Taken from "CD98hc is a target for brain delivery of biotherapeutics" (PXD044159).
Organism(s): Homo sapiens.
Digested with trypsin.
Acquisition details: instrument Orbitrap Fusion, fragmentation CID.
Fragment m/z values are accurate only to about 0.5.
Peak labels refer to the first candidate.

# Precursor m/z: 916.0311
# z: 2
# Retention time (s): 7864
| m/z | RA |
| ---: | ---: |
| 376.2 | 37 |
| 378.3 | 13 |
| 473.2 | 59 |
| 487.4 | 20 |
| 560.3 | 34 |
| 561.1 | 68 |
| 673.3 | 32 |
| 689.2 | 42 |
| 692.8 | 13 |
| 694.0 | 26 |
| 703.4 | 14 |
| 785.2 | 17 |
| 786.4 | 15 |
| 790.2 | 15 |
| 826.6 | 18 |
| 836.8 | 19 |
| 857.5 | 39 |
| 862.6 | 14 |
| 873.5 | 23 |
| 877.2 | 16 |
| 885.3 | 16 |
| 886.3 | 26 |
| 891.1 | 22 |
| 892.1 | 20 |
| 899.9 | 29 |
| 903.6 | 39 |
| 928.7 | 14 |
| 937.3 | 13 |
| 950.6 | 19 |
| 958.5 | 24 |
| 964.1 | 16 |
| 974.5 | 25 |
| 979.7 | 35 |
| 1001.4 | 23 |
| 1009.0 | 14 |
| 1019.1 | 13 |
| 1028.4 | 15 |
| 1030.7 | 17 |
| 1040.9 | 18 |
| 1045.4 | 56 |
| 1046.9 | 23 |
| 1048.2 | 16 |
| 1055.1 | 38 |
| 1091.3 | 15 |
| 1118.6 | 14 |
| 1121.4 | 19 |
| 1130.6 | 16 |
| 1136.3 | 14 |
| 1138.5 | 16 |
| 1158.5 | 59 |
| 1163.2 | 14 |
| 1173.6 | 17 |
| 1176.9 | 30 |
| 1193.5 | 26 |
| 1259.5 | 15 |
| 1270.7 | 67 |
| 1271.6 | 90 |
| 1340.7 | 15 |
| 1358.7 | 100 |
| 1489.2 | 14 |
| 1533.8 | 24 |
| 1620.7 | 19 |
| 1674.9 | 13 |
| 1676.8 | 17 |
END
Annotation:
y1	376.2
y2	473.2
y3	560.3
y4	673.3
y6	857.5
y7	928.7
y10	1270.7
b3	561.1
b4	689.2
b5	790.2
b6	903.6
b7	974.5
b8	1045.4
b9	1158.5
b10	1271.6
b11	1358.7
b6-NH3	886.3
b8-NH3	1028.4
b11-H2O	1340.7
a9	1130.6
Rank 1: [+229.1629]-ESDQTLAALLSPK[+229.1629]
Estimated confidence: 0.99
Could also be: none found
Modifications: a TMT 6/10/11-plex tag on the N-terminus and a TMT 6/10/11-plex tag on K13
Calculated mass: 1830.0504 Da
Error: -1.5 ppm
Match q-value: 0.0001
Protein: Protein SON (SON, P18583)
Protein positions: 1687-1699
Order not shown by the fragments: E1-D3